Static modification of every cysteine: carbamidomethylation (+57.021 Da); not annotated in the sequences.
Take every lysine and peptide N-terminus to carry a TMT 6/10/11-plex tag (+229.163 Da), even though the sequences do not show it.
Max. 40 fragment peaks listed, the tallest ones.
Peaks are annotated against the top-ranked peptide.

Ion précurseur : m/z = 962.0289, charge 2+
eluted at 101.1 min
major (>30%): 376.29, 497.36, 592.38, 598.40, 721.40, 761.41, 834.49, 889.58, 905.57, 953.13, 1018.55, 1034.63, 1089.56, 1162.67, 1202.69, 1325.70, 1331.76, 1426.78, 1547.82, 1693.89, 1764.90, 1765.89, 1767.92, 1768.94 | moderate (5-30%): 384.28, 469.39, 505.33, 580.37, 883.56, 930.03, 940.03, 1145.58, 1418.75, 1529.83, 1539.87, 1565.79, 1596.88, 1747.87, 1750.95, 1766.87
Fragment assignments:
- y1, 376.29
- b2, 384.28
- a3, 469.39
- b3, 497.36
- y2, 505.33
- b4-18, 580.37
- y3, 592.38
- b4, 598.40
- y4, 721.40
- b5, 761.41
- y5, 834.49
- b6, 889.58
- y6, 905.57
- precursor-18^2, 953.13
- b7, 1018.55
- y7, 1034.63
- b8, 1089.56
- y8-17, 1145.58
- y8, 1162.67
- b9, 1202.69
- y9, 1325.70
- b10, 1331.76
- b11, 1418.75
- y10, 1426.78
- b12-18, 1529.83
- y11, 1539.87
- b12, 1547.82
- y12, 1596.88
Leading candidate: PGLTYQEALESEK
Assignment confidence: very high, 99%
Other possibilities: none in contention
Molecular formula: C80[13C]8H141N17[15N]2O28 | Bond coverage: 12 of 12 | From protein: Bromodomain adjacent to zinc finger domain protein 1A (BAZ1A, Q9NRL2) | Organism: Homo sapiens | Neutral mass: 1922.043 Da | Residues whose order the peaks leave open: none

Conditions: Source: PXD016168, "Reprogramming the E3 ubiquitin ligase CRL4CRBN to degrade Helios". The sample originates from Homo sapiens. Sample conditions: run type: fraction series; strain: Jurkat; material: cells; health: T-cell acute lymphoblastic leukemia cell line; time: 4 hours; tmt channels: vehicle (DMSO) x3, ALV1 1 µM, ALV2 1 µM; fraction: 9. Proteolytic enzyme: trypsin. The instrument in this experiment was Orbitrap Fusion Lumos; ions were fragmented by CID. MS2 resolution: low (0.5 m/z tolerance).